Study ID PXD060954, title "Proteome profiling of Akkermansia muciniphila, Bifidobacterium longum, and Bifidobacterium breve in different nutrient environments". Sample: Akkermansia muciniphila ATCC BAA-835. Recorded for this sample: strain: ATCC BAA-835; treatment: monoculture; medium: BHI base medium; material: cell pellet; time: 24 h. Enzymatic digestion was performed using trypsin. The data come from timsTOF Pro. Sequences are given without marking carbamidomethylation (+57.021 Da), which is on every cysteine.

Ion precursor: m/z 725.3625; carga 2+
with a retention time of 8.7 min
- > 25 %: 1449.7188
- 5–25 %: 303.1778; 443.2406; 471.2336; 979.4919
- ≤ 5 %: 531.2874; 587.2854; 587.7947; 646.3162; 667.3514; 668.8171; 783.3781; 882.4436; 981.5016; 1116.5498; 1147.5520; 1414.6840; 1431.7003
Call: LYGHPVHDIDQR
Posterior probability: 99%
Next best: n/a
Mods: none
Formula: C64H96N20O19
Monoisotopic mass: 1448.7161 Da
Cleavages seen: 9 of 11
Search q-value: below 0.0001
From protein: Ribonuclease R (rnr, B2UQL2)
Residues: 511-522
Measured neutral mass: 1448.710 Da
Stretches of unproven order: I9-D10, Q11-R12
Annotated peaks:
1449.72 prec
979.49 y8
471.23 b4
303.18 y2
443.24 a4
531.29 y4
1116.55 y9
668.82 y11²⁺
587.29 y10²⁺
667.35 b6
646.32 y5
783.38 y6
882.44 y7
1147.55 b10